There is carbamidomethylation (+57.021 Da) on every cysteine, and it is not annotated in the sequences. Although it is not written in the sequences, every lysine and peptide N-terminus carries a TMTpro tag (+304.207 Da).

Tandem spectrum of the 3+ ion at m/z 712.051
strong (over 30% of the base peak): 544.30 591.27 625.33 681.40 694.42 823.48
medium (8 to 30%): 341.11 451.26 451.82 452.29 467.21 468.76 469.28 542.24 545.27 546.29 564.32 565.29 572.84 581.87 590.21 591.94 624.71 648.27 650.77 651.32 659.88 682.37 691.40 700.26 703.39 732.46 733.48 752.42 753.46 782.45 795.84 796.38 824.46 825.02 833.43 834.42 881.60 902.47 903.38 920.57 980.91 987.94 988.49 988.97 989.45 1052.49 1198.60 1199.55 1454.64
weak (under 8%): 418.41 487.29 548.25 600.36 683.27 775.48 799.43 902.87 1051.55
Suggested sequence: LAGWTSYDIAAHGLAQR
P(correct): 99%
Modifications: only the fixed ones
Intensity explained: 41%
Backbone bonds with an ion: 10 of 16
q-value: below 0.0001
Neutral mass: 2133.131 Da
Order not shown by the fragments: A2-W4, I9-A10, L14-R17
Interpreted peaks: y4 (487.29), y5 (544.30), y6 (681.40), y7 (752.42), y9^2 (468.76), y10 (1051.55), y12^2 (651.32), b1 (418.41), b4 (732.46), b5 (833.43), b6 (920.57), b8 (1198.60), b12^2 (795.84), b6-18 (902.47), b8-18^2 (591.27), y8 or y15^2 (823.48), y5+i (545.27), y6+i (682.37), b4+i (733.48), b5+i (834.42), b8+i (1199.55)

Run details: Organism(s): Streptomyces formicae. The proteins had been digested by trypsin. Acquired on Orbitrap Eclipse with CID. Fragment m/z values are accurate only to about 0.5.